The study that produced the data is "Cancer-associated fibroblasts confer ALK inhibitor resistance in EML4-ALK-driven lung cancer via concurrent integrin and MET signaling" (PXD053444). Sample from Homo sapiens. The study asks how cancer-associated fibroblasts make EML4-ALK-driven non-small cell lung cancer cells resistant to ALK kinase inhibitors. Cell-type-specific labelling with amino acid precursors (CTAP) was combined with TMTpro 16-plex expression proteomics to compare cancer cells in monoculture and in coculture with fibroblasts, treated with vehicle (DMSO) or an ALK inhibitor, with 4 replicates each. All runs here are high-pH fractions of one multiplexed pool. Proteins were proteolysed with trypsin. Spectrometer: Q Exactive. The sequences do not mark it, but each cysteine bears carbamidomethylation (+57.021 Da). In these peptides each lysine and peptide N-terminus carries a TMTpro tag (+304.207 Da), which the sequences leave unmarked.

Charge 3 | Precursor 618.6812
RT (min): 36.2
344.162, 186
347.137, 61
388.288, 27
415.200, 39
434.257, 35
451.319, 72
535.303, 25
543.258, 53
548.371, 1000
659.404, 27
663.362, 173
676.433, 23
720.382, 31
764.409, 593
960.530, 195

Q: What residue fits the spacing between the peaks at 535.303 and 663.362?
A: For a gap of 128.059, the match is glutamine (Q), with residue mass 128.059.

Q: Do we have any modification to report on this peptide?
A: Yes. The peptide carries the following: oxidation on M7.

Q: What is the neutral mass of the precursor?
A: It is 1853.022 Da, since (m/z − 1.00728) × 3 gives that value.

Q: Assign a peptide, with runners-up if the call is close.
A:
1. ETQTPVM[Oxidation]AQPK (prob. 99%)

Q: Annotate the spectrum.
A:
  344.16 internal PVM[Oxidation]
  347.14 internal M[Oxidation]AQ
  415.20 internal PVM[Oxidation]A
  434.26 b1
  451.32 y1
  535.30 b2
  543.26 internal PVM[Oxidation]AQ
  548.37 y2
  659.40 y3-NH3
  663.36 b3
  676.43 y3
  764.41 b4
  960.53 b6

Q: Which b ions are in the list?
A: b1, b2, b3, b4 and b6.

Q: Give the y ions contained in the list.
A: y1, y2 and y3.

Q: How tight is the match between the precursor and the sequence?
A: The error is +0.2 ppm relative to the theoretical m/z of 618.6811.

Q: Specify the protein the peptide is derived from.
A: Cytoplasmic dynein 1 intermediate chain 2 (DYNC1I2, Q13409), residues 159 to 169.